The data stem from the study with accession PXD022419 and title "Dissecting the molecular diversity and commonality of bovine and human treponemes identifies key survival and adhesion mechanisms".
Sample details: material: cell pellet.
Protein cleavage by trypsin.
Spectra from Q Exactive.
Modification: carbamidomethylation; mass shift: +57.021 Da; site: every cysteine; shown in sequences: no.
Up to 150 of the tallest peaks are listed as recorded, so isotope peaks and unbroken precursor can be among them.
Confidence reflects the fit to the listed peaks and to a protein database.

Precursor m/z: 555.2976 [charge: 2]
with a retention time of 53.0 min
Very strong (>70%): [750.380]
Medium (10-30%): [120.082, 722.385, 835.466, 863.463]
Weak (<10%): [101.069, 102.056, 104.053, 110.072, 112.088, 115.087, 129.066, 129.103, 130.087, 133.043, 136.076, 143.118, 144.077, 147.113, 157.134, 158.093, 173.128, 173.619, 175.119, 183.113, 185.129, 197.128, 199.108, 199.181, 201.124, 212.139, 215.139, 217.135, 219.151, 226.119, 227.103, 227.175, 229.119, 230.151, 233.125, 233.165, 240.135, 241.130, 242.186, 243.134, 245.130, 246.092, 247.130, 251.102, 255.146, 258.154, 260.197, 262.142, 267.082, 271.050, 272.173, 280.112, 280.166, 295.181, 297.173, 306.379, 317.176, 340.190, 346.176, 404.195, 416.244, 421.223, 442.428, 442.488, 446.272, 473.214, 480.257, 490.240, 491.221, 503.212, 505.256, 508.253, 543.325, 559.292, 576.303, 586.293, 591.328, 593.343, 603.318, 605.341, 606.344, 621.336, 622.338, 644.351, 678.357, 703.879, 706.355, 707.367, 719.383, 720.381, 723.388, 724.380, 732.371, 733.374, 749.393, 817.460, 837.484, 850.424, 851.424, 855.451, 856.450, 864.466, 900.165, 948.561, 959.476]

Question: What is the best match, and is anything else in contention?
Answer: TRYSLEILD
Certainty: 99%
Competing matches: none

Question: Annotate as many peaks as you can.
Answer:
* 102.056 = immonium E
* 112.088 = immonium R-NH3
* 136.076 = immonium Y
* 173.128 = internal SL-CO
* 183.113 = internal SL-H2O
* 199.181 = internal IL-CO
* 201.124 = internal SL
* 215.139 = internal LE-CO
* 227.175 = internal IL
* 229.119 = y2-H2O
* 241.130 = b2-NH3
* 243.134 = internal LE
* 247.130 = y2
* 251.102 = internal YS
* 258.154 = b2
* 404.195 = b3-NH3
* 421.223 = b3
* 480.257 = a4
* 490.240 = b4-H2O
* 491.221 = b4-NH3
* 508.253 = b4
* 593.343 = a5
* 621.336 = b5
* 622.338 = b5 isotope
* 722.385 = a6
* 723.388 = a6 isotope
* 732.371 = b6-H2O
* 733.374 = b6-H2O isotope
* 750.380 = b6
* 835.466 = a7
* 863.463 = b7
* 864.466 = b7 isotope

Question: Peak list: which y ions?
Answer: y2.